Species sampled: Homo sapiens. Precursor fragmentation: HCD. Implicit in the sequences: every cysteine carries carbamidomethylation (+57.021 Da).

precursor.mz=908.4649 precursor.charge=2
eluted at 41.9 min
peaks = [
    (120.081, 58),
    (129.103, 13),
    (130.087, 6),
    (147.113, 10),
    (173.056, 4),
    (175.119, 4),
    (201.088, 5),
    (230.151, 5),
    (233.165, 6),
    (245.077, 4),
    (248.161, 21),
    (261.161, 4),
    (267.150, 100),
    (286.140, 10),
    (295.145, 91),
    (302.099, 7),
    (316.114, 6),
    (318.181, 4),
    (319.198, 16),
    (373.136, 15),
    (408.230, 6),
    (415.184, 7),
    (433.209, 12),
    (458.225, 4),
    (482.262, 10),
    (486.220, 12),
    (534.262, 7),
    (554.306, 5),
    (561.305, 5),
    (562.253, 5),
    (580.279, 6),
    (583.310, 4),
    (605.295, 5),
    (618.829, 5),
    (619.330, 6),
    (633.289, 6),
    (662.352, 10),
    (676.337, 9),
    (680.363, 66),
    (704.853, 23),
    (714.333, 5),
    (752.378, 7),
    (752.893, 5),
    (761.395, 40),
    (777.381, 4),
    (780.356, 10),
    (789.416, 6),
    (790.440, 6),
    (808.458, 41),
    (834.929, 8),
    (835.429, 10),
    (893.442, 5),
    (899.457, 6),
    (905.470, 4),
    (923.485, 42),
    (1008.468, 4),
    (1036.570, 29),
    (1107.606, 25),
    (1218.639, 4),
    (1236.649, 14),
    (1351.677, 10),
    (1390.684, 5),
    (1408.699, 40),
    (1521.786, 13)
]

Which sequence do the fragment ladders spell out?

Precursor m/z = 908.4649, charge = 2+, neutral mass = 1814.915 Da.

With water plus a proton (19.018) as the starting point, the y ladder from the C-terminus reads:
y1 147.113: +128.095 = K
y2 248.161: +101.048 = T
y3 319.198: +71.037 = A
y4 482.262: +163.064 = Y
y5 583.310: +101.048 = T
y6 680.363: +97.053 = P
y7 808.458: +128.095 = K
y8 923.485: +115.027 = D
y9 1036.570: +113.085 = L/I
y10 1107.606: +71.036 = A
y11 1236.649: +129.043 = E
y12 1351.677: +115.028 = D
y13 1408.699: +57.022 = G
y14 1521.786: +113.087 = L/I
Step from the last y ion to MH+: 294.14 = perhaps F + F

b series, reading in from the N-terminus, initial value a proton (1.007):
b2 295.145: +294.138 = perhaps F + F
b3 408.230: +113.085 = L/I
b5 580.279: +172.049 = perhaps D + G (order unknown)
b7 780.356: +200.077 = perhaps A + E (order unknown)
b8 893.442: +113.086 = L/I
b9 1008.468: +115.026 = D

Combined: [gap 294.138]LGDEALDKPTYATK. These steps give only the mass of each gap. Any L could be I.

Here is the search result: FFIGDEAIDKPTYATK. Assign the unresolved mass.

294.138 = FF (calculated 294.137)
Total: 1814.909 Da calculated, 1814.915 Da from the precursor.

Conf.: confident
Explained peaks: 120.081 F immonium, 129.103 y1-H2O, 130.087 y1-NH3, 147.113 y1, 173.056 internal-GD, 201.088 internal-EA, 230.151 y2-H2O, 233.165 internal-FI-CO, 245.077 internal-DE, 248.161 y2, 261.161 internal-FI, 267.150 a2, 286.140 internal-IGD, 295.145 b2, 302.099 internal-GDE, 316.114 internal-DEA, 318.181 internal-FIG, 319.198 y3, 373.136 internal-GDEA, 408.230 b3, 415.184 internal-IGDE, 433.209 internal-FIGD, 482.262 y4, 554.306 y10^2, 580.279 b5, 583.310 y5, 618.829 y11^2, 619.330 y11^2 isotope, 662.352 y6-H2O, 676.337 y12^2, 680.363 y6, 704.853 y13^2, 761.395 y14^2, 780.356 b7, 790.440 y7-H2O, 808.458 y7, 834.929 y15^2, 835.429 y15^2 isotope, 893.442 b8, 899.457 precursor-H2O^2, 905.470 y8-H2O, 923.485 y8, 1008.468 b9, 1036.570 y9, 1107.606 y10, 1218.639 y11-H2O, 1236.649 y11, 1351.677 y12, 1390.684 y13-H2O, 1408.699 y13, 1521.786 y14